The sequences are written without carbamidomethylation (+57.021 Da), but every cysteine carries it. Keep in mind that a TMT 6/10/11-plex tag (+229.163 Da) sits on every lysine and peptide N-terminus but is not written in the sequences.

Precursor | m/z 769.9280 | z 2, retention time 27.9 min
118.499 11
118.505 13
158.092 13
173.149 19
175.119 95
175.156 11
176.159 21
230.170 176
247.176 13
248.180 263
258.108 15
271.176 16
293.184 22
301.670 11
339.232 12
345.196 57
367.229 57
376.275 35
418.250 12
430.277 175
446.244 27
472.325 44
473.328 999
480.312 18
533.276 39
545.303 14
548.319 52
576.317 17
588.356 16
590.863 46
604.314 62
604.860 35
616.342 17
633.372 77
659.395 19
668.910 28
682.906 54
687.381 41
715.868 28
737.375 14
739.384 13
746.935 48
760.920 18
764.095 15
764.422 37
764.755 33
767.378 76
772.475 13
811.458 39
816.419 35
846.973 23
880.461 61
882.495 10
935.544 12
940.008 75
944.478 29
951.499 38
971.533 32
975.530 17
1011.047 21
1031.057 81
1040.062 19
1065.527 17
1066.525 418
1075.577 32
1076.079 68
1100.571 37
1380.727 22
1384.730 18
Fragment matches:
230.170  whole tag
345.196  b1
376.275  y1
418.250  a2
446.244  b2
473.328  y2
533.276  b3
576.317  a4
588.356  y3
604.314  b4
659.395  y4
739.384  a5
760.920  p-H2O^2+
767.378  b5
772.475  y5
880.461  b6
935.544  y6
951.499  b7
1066.525  b8
Possible peptides: {"DTSAYLADPK": "99%"}
PTMs: only the fixed ones
Elemental formula: C63[13C]8H113N13[15N]2O22
Theoretical neutral mass: 1537.8394 Da
Cleavages seen: 9 of 9
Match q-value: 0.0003

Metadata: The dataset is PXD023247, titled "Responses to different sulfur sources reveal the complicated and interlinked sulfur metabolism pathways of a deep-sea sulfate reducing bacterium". The sample was sourced from Oceanidesulfovibrio marinus. Sample conditions: run type: fraction series; strain: CS1; material: cells. Peptides were produced with trypsin as the protease. Run on Q Exactive Plus, fragmented with HCD.